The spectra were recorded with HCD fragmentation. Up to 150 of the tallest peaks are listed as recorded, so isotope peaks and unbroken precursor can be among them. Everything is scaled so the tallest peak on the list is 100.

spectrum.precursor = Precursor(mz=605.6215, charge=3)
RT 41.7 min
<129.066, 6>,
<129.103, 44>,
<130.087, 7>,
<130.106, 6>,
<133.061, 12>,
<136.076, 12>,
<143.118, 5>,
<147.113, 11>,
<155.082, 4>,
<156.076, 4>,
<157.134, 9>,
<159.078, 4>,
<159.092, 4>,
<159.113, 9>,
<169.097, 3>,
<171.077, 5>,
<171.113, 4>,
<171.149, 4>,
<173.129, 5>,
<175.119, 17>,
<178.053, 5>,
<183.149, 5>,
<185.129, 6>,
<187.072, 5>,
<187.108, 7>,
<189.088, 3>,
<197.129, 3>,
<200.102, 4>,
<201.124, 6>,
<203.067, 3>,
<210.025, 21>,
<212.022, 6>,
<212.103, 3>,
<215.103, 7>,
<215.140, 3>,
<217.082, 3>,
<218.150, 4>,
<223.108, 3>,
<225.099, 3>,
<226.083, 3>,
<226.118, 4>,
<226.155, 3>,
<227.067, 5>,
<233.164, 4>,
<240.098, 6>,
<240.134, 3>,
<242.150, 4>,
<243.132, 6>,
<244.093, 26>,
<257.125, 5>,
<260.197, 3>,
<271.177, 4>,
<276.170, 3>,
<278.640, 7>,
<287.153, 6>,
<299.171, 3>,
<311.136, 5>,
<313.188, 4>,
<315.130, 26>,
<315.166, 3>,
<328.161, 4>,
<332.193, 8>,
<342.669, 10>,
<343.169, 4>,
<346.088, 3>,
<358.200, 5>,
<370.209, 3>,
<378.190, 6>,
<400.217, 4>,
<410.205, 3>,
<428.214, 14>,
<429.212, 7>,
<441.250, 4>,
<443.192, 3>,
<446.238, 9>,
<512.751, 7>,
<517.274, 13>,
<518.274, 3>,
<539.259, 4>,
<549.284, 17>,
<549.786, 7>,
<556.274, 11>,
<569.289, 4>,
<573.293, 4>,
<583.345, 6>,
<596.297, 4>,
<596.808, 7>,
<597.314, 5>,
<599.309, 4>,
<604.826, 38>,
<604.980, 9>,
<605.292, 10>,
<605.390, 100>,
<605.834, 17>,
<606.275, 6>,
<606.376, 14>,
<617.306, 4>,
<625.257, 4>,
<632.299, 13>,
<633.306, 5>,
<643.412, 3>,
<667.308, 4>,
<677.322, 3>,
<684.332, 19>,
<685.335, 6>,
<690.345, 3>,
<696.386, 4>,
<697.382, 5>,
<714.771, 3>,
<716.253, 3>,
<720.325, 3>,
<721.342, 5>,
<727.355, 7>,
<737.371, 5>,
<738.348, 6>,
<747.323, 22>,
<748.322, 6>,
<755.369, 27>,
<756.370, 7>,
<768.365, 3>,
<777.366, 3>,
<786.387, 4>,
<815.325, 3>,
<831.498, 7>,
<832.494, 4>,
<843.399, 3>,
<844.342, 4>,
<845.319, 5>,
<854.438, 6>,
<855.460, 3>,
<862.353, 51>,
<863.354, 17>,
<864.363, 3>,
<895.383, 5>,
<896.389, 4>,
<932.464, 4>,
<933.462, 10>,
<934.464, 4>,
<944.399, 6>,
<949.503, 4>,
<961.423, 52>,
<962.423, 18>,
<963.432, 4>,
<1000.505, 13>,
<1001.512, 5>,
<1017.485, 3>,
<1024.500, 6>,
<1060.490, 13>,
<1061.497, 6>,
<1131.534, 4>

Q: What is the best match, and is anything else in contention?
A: DQALQQAVVDDDANNAK
Est. probability: 99%

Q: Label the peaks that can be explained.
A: 129.10 y1-18, 130.09 y1-17, 130.11 y1-18 M+1, 143.12 int. AV-28, 147.11 y1, 157.13 int. AL-28, 159.08 int. DA-28, 171.11 int. AV, 185.13 int. AL, 187.07 int. DA, 187.11 int. VD-28, 200.10 int. QA, 201.12 y2-17, 215.10 int. VD, 218.15 y2, 226.08 b2-18, 227.07 b2-17, 242.15 int. LQ, 244.09 b2, 257.13 int. QQ, 299.17 int. QAV, 313.19 int. QAL, 315.13 b3, 315.17 y3-17, 328.16 int. QQA, 332.19 y3, 346.09 int. DDD, 370.21 int. LQQ, 400.22 a4, 410.21 b4-18, 428.21 b4, 446.24 y4, 517.27 y5, 518.27 y5 M+1, 556.27 b5, 632.30 y6, 633.31 y6 M+1, 667.31 b6-17, 684.33 b6, 685.34 b6 M+1, 738.35 b7-17, 747.32 y7, 748.32 y7 M+1, 755.37 b7, 756.37 b7 M+1, 786.39 y15^2+, 844.34 y8-18, 854.44 b8, 862.35 y8, 863.35 y8 M+1, 864.36 y8 M+2, 944.40 y9-17, 961.42 y9, 962.42 y9 M+1, 963.43 y9 M+2, 1060.49 y10, 1061.50 y10 M+1, 1131.53 y11

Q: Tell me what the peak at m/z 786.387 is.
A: You are looking at y15^2+ at m/z 786.387, which corresponds to the last 15 residues (ALQQAVVDDDANNAK), charge 2+.

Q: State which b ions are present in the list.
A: b2, b3, b4, b5, b6, b7 and b8.

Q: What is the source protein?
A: CD81 antigen (CD81, P60033), residues 128 to 144.